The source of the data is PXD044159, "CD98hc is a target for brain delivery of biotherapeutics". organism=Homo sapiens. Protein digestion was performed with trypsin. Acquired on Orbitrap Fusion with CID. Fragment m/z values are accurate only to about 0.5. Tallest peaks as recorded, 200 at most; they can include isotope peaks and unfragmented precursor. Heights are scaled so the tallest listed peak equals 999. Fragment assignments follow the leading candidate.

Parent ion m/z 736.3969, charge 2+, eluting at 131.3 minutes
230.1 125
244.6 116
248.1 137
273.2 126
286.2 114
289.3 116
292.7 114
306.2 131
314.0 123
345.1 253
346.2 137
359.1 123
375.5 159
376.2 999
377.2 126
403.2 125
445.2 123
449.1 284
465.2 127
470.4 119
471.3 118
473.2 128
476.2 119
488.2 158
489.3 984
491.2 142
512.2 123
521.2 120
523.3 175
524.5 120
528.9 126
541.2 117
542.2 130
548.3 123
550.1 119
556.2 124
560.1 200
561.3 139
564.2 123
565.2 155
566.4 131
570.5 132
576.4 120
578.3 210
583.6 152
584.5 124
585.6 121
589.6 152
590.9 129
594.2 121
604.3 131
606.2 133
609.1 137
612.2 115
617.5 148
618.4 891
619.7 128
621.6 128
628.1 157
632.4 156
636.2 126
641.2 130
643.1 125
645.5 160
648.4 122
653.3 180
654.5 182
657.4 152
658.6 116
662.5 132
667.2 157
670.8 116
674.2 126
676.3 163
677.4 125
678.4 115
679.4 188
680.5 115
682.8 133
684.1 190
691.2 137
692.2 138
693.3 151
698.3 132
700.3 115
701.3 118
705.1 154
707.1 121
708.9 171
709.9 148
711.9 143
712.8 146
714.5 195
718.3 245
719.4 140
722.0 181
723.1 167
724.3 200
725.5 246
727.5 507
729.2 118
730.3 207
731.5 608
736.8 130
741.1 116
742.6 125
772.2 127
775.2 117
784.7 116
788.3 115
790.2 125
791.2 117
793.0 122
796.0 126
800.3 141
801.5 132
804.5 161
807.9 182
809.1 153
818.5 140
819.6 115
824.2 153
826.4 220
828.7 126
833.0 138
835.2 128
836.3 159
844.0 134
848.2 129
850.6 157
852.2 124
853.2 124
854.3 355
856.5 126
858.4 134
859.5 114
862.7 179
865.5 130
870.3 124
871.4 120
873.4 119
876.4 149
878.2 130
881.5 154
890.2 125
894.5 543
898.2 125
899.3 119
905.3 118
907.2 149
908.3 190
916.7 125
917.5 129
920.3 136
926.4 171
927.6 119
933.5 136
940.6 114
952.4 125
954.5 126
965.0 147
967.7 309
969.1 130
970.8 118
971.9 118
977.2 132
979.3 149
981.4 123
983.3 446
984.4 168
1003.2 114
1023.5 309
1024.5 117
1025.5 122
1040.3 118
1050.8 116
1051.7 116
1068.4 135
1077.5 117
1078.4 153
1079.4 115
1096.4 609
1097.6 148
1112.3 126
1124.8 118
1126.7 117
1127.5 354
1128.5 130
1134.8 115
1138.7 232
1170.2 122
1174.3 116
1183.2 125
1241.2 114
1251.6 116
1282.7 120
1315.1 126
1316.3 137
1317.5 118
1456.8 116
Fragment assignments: a3 306.2, y1 376.2, y1+i 377.2, b4 449.1, y2 489.3, b5-H2O 560.1, y3 618.4, prec-H2O^2 727.5, y4 731.5, b7-H2O 836.3, b7 854.3, y5 894.5, b8 983.3, b8+i 984.4, y6 1023.5, y6+i 1024.5, b9-H2O 1078.4, b9-H2O+i 1079.4, b9 1096.4, b9+i 1097.6, y8 1251.6
What it could be:
- YGIDEYLELK[TMT6plex] - 99%
Modifications: a TMT 6/10/11-plex tag on K10; Formula: C66[13C]4H107N12[15N]O21; Calculated monoisotopic mass: 1470.7809 Da; Explained intensity: 24%; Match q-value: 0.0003; Species: Homo sapiens